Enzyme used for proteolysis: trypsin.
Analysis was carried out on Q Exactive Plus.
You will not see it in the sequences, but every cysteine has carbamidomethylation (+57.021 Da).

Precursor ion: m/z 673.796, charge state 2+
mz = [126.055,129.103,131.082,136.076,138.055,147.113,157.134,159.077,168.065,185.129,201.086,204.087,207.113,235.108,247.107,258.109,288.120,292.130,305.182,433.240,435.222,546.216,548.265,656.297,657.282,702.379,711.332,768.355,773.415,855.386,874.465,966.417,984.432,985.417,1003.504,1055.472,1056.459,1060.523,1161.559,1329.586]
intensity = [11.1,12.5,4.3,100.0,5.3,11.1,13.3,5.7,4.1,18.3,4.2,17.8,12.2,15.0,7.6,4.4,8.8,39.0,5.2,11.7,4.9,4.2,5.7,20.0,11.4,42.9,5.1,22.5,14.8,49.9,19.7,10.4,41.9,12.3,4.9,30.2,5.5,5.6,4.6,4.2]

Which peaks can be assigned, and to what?
147.113: y1
305.182: y3
433.240: y4
548.265: y5
711.332: y6
768.355: y7
855.386: y8
984.432: y9
1055.472: y10
292.130: b3
129.103: y1-H2O
966.417: y9-H2O
131.082: internal-SA-CO
159.077: internal-SA
201.086: internal-AE
207.113: internal-AY-CO
235.108: internal-AY
288.120: internal-AES
136.076: immonium Y

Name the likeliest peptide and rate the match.
GAYAESGYDQSAK - 0.99

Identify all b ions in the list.
b3.

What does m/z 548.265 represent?
The peak at m/z 548.265 belongs to y5, i.e. the last 5 residues (DQSAK), charge 1+.

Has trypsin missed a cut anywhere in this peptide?
No.

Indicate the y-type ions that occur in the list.
y1, y3, y4, y5, y6, y7, y8, y9 and y10.